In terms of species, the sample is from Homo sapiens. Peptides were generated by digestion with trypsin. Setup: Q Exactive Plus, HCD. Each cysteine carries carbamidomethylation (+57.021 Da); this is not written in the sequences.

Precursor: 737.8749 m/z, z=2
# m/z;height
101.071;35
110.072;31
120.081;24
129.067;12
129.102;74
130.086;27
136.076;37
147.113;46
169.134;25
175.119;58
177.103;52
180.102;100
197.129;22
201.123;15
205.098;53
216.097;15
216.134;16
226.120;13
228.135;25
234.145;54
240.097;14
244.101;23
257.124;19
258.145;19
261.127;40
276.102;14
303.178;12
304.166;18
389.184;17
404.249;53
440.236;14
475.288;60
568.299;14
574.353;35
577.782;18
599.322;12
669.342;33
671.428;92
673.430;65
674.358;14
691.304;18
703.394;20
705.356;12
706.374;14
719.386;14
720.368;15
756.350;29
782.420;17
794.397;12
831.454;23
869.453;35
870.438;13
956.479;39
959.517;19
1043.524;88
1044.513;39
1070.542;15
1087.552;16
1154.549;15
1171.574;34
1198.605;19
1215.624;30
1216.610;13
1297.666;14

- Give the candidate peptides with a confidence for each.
  GFVQSSSLTQHQR
Assignment confidence: 0.99

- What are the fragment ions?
  immonium Q = 101.071 | immonium H = 110.072 | immonium F = 120.081 | y_1 = 175.119 | a_2 = 177.103 | b_2 = 205.098 | y_2 = 303.178 | b_3 = 304.166 | y_3 = 440.236 | y_4 = 568.299 | b_11-H2O++ = 577.782 | y_5 = 669.342 | y_6 = 782.420 | y_7 = 869.453 | y_8 = 956.479 | y_9 = 1043.524 | b_11-H2O = 1154.549 | y_10 = 1171.574